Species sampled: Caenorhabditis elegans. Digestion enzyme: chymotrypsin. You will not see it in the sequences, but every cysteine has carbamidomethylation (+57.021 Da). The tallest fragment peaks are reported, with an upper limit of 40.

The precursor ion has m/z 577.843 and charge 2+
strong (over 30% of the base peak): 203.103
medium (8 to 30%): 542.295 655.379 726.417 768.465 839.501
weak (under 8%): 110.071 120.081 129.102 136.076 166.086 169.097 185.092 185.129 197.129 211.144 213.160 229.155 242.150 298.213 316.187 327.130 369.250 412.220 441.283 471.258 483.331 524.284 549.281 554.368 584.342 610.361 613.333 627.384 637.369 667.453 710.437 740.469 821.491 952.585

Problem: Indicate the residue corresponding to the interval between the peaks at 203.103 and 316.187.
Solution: The difference is 113.084, which corresponds to leucine or isoleucine (L/I), residue mass 113.084.

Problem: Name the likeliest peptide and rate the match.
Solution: DGLGKAIIALPS, probability 99%

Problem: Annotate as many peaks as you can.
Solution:
y2-H2O: 185.092
internal-AI: 185.129
y2: 203.103
internal-LP: 211.144
internal-AII: 298.213
y3: 316.187
internal-AIIA: 369.250
b5: 471.258
b6-H2O: 524.284
b6: 542.295
a7: 627.384
b7-H2O: 637.369
b7: 655.379
a8: 740.469
b8: 768.465
b9-H2O: 821.491
b9: 839.501
b10: 952.585

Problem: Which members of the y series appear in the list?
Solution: y2 and y3.